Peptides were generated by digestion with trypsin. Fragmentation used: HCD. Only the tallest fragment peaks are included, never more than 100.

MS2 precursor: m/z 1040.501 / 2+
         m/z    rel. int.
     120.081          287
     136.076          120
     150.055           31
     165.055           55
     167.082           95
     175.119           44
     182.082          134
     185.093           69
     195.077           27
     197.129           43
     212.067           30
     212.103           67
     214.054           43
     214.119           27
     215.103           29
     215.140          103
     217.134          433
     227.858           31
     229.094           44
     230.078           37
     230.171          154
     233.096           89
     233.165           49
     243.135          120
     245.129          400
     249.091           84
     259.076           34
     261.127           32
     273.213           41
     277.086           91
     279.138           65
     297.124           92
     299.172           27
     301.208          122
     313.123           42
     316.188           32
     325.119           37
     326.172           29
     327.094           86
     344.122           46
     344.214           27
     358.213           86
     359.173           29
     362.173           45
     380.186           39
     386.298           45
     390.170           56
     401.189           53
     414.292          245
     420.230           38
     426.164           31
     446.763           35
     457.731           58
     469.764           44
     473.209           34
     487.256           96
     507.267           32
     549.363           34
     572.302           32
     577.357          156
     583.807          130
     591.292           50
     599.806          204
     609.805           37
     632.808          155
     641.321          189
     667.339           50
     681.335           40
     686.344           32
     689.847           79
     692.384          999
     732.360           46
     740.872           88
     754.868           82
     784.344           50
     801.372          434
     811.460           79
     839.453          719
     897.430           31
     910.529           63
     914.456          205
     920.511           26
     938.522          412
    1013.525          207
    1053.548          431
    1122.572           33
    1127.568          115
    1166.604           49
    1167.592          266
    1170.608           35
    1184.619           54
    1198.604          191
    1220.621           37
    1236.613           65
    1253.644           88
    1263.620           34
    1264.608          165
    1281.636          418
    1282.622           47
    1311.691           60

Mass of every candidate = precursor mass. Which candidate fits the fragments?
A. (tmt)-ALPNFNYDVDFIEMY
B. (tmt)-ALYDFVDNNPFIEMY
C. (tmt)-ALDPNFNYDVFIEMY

B - (tmt)-ALYDFVDNNPFIEMY.

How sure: 0.99
Fragment assignments: 182.082 is y1; 313.123 is y2; 301.208 is b1; 414.292 is b2; 577.357 is b3; 692.384 is b4; 839.453 is b5; 938.522 is b6; 1053.548 is b7; 1167.592 is b8; 1281.636 is b9; 920.511 is b6-H2O; 1263.620 is b9-H2O; 1264.608 is b9-NH3; 273.213 is a1; 386.298 is a2; 549.363 is a3; 811.460 is a5; 910.529 is a6; 1253.644 is a9; 212.103 is NP internal; 215.103 is VD internal; 215.140 is IE-CO internal; 217.134 is PF-CO internal; 229.094 is NN internal; 230.078 is DN internal; 243.135 is IE internal; 245.129 is PF internal; 344.122 is DNN internal; 358.213 is PFI internal; 359.173 is NPF internal; 362.173 is DFV internal; 426.164 is YDF internal; 487.256 is PFIE internal; 120.081 is immonium F; 136.076 is immonium Y; 230.171 is tag ion